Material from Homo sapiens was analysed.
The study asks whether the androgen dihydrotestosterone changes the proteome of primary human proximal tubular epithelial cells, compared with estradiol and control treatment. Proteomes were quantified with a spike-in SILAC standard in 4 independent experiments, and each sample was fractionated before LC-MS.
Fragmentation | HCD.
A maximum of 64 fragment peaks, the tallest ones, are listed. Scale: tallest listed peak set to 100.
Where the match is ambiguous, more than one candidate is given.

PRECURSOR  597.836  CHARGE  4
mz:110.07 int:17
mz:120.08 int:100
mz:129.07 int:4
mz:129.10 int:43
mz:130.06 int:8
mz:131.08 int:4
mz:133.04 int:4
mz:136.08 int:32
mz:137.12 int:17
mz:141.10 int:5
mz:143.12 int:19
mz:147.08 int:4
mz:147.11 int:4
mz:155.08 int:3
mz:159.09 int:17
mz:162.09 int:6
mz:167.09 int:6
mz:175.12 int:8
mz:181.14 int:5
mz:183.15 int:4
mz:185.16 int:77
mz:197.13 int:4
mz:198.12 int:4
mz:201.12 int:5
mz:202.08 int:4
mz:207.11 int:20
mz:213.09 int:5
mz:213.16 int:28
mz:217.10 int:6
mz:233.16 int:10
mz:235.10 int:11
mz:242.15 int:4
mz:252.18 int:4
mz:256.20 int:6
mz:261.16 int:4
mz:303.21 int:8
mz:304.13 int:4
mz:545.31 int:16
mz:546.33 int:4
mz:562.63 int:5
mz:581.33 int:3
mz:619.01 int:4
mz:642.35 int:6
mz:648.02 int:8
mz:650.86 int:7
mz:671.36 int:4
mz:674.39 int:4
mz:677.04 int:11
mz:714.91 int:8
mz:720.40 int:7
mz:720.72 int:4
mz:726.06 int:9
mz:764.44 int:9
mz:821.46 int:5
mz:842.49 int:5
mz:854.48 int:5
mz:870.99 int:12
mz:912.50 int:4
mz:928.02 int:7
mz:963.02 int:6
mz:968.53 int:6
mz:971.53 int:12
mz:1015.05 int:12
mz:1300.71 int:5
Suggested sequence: VLFSSNGGVVKGFKFFQKDRK (very high, 99%)
Mods: none
Monoisotopic mass: 2387.3114 Da
Intensity explained: 64%
Bond coverage: 15 of 20
Organism: Homo sapiens
Measured neutral mass: 2387.315 Da
Annotated peaks:
mz:110.07 int:17 [unknown]
mz:120.08 int:100 [imm F]
mz:129.07 int:4 [unknown]
mz:129.10 int:43 [y1-H2O]
mz:130.06 int:8 [unknown]
mz:131.08 int:4 [unknown]
mz:133.04 int:4 [unknown]
mz:136.08 int:32 [unknown]
mz:137.12 int:17 [unknown]
mz:141.10 int:5 [unknown]
mz:143.12 int:19 [unknown]
mz:147.08 int:4 [unknown]
mz:147.11 int:4 [y1]
mz:155.08 int:3 [unknown]
mz:159.09 int:17 [unknown]
mz:162.09 int:6 [unknown]
mz:167.09 int:6 [unknown]
mz:175.12 int:8 [unknown]
mz:181.14 int:5 [unknown]
mz:183.15 int:4 [unknown]
mz:185.16 int:77 [a2]
mz:197.13 int:4 [unknown]
mz:198.12 int:4 [unknown]
mz:201.12 int:5 [unknown]
mz:202.08 int:4 [int SN]
mz:207.11 int:20 [int FS-CO]
mz:213.09 int:5 [unknown]
mz:213.16 int:28 [b2]
mz:217.10 int:6 [int FS-H2O]
mz:233.16 int:10 [int LF-CO]
mz:235.10 int:11 [int FS]
mz:242.15 int:4 [unknown]
mz:252.18 int:4 [unknown]
mz:256.20 int:6 [unknown]
mz:261.16 int:4 [int LF]
mz:303.21 int:8 [y2]
mz:304.13 int:4 [unknown]
mz:545.31 int:16 [unknown]
mz:546.33 int:4 [y4]
mz:562.63 int:5 [unknown]
mz:581.33 int:3 [unknown]
mz:619.01 int:4 [y16³⁺]
mz:642.35 int:6 [unknown]
mz:648.02 int:8 [y17³⁺]
mz:650.86 int:7 [y10²⁺]
mz:671.36 int:4 [unknown]
mz:674.39 int:4 [y5]
mz:677.04 int:11 [y18³⁺]
mz:714.91 int:8 [y11²⁺]
mz:720.40 int:7 [unknown]
mz:720.72 int:4 [unknown]
mz:726.06 int:9 [y19³⁺]
mz:764.44 int:9 [y12²⁺]
mz:821.46 int:5 [y6]
mz:842.49 int:5 [y14²⁺]
mz:854.48 int:5 [unknown]
mz:870.99 int:12 [y15²⁺]
mz:912.50 int:4 [unknown]
mz:928.02 int:7 [y16²⁺]
mz:963.02 int:6 [y17-NH3²⁺]
mz:968.53 int:6 [y7]
mz:971.53 int:12 [y17²⁺]
mz:1015.05 int:12 [y18²⁺]
mz:1300.71 int:5 [y10]